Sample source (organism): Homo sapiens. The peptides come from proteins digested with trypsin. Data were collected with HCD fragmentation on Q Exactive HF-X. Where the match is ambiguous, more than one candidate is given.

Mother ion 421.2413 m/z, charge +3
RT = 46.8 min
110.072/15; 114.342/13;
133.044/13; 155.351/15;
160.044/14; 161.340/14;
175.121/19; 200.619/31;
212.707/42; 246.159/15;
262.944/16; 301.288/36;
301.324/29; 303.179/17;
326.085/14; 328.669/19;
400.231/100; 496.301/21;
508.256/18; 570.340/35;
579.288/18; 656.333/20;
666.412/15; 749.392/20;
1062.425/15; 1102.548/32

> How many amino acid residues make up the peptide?
Number of residues: 12.

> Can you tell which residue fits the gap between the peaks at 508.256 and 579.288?
Gap 71.032: alanine (A), residue mass 71.037.

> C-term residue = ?
Arginine, i.e. R.

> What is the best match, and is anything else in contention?
HLQEALGLPAGR
Confidence: near certain, 99%
Could also be: none close

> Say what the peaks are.
| m/z | ion |
|---|---|
| 175.121 | y1 |
| 303.179 | y3 |
| 400.231 | y4 |
| 200.619 | y4^2+ |
| 570.340 | y6 |
| 508.256 | b4 |
| 579.288 | b5 |
| 749.392 | b7 |
| 496.301 | y5-17 |
| 666.412 | y7-17 |
| 110.072 | H immonium |